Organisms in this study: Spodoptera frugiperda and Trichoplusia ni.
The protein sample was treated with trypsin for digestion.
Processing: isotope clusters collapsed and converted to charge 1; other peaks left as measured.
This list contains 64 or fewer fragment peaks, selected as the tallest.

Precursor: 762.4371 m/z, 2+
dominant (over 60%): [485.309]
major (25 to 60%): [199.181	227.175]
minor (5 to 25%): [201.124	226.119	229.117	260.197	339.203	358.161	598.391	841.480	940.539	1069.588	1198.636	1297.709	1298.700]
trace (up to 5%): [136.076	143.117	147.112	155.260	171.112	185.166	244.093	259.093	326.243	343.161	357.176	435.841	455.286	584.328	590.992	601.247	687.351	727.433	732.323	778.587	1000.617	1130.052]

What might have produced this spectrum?
IIVEEVNEIPQIK - 99%

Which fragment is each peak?
| m/z | ion |
|---|---|
| 147.112 | y1+ |
| 260.197 | y2+ |
| 485.309 | y4+ |
| 598.391 | y5+ |
| 727.433 | y6+ |
| 841.480 | y7+ |
| 940.539 | y8+ |
| 1069.588 | y9+ |
| 1198.636 | y10+ |
| 1297.709 | y11+ |
| 227.175 | b2+ |
| 326.243 | b3+ |
| 455.286 | b4+ |
| 584.328 | b5+ |
| 199.181 | a2+ |
| 201.124 | int(VE-CO) |
| 226.119 | int(PQ) |
| 229.117 | int(VE) |
| 244.093 | int(NE) |
| 259.093 | int(EE) |
| 339.203 | int(IPQ) |
| 343.161 | int(EVN) |
| 357.176 | int(NEI) |
| 358.161 | int(VEE) |

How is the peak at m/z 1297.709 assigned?
What appears at m/z 1297.709 is y11+, namely the last 11 residues (VEEVNEIPQIK), charge 1+.

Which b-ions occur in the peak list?
b2, b3, b4 and b5.

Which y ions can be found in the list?
y1, y2, y4, y5, y6, y7, y8, y9, y10 and y11.

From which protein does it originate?
Enhancer of polycomb-like protein (LOC113504304, A0A7E5WPU8, Trichoplusia ni), residues 829 to 841.